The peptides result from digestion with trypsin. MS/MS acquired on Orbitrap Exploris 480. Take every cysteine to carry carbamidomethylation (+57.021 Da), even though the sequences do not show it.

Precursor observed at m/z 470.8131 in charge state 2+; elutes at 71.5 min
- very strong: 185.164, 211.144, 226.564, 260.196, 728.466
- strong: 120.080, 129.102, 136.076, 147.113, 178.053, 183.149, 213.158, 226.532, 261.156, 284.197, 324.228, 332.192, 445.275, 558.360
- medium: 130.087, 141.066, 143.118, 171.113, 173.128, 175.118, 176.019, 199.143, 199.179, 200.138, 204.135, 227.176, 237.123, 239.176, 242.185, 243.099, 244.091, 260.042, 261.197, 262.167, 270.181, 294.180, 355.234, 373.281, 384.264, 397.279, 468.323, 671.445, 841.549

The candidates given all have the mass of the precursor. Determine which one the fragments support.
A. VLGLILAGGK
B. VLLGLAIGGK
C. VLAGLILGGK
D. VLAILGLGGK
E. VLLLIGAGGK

A = VLGLILAGGK.

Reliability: high
Explained peaks:
147.113: y1
204.135: y2
261.156: y3
332.192: y4
445.275: y5
558.360: y6
671.445: y7
728.466: y8
841.549: y9
213.158: b2
270.181: b3
129.102: y1-18
130.087: y1-17
185.164: a2
242.185: a3
284.197: internal LGL
355.234: internal ILAG
397.279: internal LGLI